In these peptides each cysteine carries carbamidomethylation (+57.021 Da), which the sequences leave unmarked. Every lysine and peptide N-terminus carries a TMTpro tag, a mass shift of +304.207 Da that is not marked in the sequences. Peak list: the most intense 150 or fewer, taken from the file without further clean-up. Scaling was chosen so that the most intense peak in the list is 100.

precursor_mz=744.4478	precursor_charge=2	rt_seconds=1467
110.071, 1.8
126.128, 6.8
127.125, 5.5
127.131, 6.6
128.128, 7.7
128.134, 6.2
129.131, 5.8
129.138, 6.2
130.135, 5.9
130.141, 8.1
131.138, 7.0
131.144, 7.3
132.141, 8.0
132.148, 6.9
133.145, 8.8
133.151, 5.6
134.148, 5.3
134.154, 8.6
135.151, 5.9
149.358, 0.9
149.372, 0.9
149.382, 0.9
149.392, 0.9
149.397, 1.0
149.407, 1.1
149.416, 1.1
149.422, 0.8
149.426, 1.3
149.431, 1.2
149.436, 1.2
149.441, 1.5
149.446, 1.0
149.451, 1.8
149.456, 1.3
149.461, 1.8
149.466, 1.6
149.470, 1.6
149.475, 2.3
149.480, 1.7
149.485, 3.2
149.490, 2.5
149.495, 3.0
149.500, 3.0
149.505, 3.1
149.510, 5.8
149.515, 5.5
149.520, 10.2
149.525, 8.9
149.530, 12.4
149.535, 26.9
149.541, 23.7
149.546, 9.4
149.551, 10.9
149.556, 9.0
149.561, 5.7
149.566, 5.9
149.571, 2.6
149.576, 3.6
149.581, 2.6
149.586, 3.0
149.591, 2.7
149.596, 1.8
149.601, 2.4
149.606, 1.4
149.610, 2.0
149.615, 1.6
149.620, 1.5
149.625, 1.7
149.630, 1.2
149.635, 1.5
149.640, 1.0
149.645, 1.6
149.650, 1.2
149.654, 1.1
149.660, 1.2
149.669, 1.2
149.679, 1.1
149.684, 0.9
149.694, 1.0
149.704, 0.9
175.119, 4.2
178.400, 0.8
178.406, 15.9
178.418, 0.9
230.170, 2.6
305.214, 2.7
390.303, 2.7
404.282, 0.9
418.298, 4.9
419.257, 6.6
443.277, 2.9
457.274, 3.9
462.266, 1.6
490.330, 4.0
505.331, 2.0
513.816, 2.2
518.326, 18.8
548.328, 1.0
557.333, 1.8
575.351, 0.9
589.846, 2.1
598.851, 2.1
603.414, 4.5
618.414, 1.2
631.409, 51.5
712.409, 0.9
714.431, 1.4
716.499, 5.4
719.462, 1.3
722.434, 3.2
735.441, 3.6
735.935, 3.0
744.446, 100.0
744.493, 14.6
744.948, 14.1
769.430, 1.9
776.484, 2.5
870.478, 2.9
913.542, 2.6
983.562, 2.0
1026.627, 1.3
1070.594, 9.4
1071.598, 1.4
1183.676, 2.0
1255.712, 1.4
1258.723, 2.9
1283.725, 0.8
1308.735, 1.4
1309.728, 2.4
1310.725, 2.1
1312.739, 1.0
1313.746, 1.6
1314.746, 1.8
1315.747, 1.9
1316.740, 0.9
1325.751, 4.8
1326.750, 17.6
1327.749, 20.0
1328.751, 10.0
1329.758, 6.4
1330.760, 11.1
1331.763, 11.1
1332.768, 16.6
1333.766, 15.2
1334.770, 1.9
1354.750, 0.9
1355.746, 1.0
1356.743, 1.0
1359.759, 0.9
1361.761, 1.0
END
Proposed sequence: LSLTGHISTVR
Probability: 0.90
PTMs: only the fixed ones
Elemental formula: C59[13C]7H115N17[15N]2O19
Explained intensity: 38%
Protein's organism: Homo sapiens
Order not fixed by the main ion series: T9-V10
Interpreted peaks:
175.119 y1
462.266 y4
575.351 y5
712.409 y6
769.430 y7
870.478 y8
983.562 y9
1070.594 y10
418.298 b1
505.331 b2
618.414 b3
719.462 b4
776.484 b5
913.542 b6
457.274 b6^2+
1026.627 b7
513.816 b7^2+
557.333 b8^2+
548.328 b8-H2O^2+
598.851 b9-H2O^2+
390.303 a1
735.441 precursor-H2O^2+
744.446 precursor^2+
110.071 H immonium
305.214 cleaved tag
126.128 tag reporter
127.125 tag reporter
127.131 tag reporter
128.128 tag reporter
128.134 tag reporter
129.131 tag reporter
129.138 tag reporter
130.135 tag reporter
130.141 tag reporter
131.138 tag reporter
131.144 tag reporter
132.141 tag reporter
132.148 tag reporter
133.145 tag reporter
133.151 tag reporter
134.148 tag reporter
134.154 tag reporter
135.151 tag reporter
744.948 precursor^2+ 13C
1071.598 y10 13C

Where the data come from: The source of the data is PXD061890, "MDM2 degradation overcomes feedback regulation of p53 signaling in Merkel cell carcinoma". organism=Homo sapiens. enzyme=trypsin. The peptide ions were fragmented by HCD; the mass spectrometer was Orbitrap Fusion Lumos.